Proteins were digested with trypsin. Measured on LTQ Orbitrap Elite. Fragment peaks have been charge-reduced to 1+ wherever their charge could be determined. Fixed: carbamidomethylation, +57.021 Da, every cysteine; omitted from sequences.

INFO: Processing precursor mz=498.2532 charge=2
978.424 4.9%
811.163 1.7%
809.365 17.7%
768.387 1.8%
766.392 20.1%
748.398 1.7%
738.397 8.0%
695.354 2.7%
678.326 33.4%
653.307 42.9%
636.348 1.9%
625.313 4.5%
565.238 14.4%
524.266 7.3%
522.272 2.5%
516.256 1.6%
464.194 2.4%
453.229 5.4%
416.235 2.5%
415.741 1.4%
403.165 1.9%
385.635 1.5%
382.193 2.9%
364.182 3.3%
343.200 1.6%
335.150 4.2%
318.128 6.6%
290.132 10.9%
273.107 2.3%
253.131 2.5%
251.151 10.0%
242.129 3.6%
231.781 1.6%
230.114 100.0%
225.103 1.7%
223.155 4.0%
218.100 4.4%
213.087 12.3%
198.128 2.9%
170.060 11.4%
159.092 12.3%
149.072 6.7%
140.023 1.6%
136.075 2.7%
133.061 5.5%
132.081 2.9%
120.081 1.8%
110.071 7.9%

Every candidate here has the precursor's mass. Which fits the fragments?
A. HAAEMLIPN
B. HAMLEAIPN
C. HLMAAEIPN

HLMAAEIPN, candidate C.

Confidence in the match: 99%
Peak annotations: 133.061: y1 | 230.114: y2 | 343.200: y3 | 251.151: b2 | 382.193: b3 | 453.229: b4 | 524.266: b5 | 653.307: b6 | 766.392: b7 | 213.087: y2-NH3 | 364.182: b3-H2O | 223.155: a2 | 625.313: a6 | 738.397: a7 | 403.165: internal MAAE | 110.071: H immonium